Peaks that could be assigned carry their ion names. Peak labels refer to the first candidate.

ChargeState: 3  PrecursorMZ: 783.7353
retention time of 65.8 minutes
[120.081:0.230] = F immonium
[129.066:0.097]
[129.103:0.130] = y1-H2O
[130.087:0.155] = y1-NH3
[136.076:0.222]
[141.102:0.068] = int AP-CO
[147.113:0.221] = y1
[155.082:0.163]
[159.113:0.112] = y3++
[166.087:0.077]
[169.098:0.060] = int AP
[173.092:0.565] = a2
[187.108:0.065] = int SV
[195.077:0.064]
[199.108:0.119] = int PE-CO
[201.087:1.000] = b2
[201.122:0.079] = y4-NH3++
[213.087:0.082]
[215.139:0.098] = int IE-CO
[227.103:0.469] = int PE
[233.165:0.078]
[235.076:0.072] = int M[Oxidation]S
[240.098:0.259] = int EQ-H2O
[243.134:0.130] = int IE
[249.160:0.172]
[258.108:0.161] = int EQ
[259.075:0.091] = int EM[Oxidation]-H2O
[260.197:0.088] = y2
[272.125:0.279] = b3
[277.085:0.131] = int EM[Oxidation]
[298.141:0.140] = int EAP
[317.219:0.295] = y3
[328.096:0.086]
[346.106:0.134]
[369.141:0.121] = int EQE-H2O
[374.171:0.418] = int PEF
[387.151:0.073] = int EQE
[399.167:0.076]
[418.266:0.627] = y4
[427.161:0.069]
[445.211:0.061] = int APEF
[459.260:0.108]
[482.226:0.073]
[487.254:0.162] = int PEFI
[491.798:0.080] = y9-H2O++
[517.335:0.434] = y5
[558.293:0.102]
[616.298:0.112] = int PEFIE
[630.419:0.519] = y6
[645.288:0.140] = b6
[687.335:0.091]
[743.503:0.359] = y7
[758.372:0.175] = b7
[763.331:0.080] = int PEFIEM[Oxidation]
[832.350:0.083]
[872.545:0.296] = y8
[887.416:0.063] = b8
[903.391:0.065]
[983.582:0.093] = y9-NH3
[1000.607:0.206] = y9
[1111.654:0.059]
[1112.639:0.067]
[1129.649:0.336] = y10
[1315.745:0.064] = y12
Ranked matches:
#1 AEAPEFIEM[Oxidation]SVEQEILVTGIK: 0.99
Elemental formula: C104H169N23O36S
Monoisotopic mass: 2348.1821 Da
Mass error: +0.8 ppm
Explained intensity: 83%
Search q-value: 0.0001
Protein's organism: Mus musculus
Specificity: one end was not made by the enzyme

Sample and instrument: Species sampled: Mus musculus. Sample conditions: material: kidney mitochondrial membranes; genotype: Ndufs4 knockout (-/-); health: Leigh syndrome model; time: age 4-5 weeks. The proteins had been digested by trypsin. The instrument was Q Exactive HF, and the fragmentation method was HCD.